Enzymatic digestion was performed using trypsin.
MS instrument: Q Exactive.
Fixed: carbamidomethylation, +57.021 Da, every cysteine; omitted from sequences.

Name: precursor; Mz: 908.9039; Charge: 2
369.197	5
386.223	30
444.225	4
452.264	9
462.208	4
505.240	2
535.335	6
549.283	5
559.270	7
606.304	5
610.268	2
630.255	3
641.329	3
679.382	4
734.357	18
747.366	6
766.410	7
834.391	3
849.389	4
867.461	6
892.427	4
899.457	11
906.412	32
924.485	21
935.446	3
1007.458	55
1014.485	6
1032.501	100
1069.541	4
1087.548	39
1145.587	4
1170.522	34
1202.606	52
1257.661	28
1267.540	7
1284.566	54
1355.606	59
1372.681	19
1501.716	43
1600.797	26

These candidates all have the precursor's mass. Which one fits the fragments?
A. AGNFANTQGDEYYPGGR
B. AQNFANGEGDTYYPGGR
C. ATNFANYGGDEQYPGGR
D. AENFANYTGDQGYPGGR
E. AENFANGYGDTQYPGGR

D, which is AENFANYTGDQGYPGGR.

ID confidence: 0.99
Peak assignments: 549.283: y5 | 606.304: y6 | 734.357: y7 | 849.389: y8 | 906.412: y9 | 1007.458: y10 | 1170.522: y11 | 1284.566: y12 | 1355.606: y13 | 1267.540: y12-NH3 | 630.255: b6-NH3